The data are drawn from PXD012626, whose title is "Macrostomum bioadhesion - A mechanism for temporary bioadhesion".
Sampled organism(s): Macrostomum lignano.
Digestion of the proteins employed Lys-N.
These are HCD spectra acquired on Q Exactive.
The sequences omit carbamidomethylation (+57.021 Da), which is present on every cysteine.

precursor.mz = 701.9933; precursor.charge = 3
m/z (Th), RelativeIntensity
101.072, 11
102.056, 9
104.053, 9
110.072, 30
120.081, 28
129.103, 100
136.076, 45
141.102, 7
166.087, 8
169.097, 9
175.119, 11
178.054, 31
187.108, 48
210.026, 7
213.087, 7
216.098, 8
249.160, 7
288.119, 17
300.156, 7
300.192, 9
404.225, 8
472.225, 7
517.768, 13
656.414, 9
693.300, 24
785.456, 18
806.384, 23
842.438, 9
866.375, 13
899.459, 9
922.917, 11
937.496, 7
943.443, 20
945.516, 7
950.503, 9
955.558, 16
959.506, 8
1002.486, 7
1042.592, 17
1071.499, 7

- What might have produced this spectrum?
  KMLGELDDMQHLCETQR
Assignment confidence: 99%
Close rivals: none close

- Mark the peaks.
  y1 = 175.119; y3 = 404.225; y5 = 693.300; y6 = 806.384; y7 = 943.443; y7^2 = 472.225; y8 = 1071.499; y14^2 = 866.375; y15^2 = 922.917; internal LGE = 300.156; immonium Q = 101.072; immonium E = 102.056; immonium M = 104.053; immonium H = 110.072

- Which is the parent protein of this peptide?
  Paramyosin (A0A1I8I3Y4), residues 2048 to 2064 (other genes whose proteins hold it: 2).

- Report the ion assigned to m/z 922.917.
  m/z 922.917: y15^2, the last 15 residues (LGELDDMQHLCETQR), charge 2+.

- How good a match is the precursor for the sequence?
  That is an error of +1.6 ppm, since the calculated m/z is 701.9922.

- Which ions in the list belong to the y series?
  y1, y3, y5, y6, y7, y8, y14 and y15.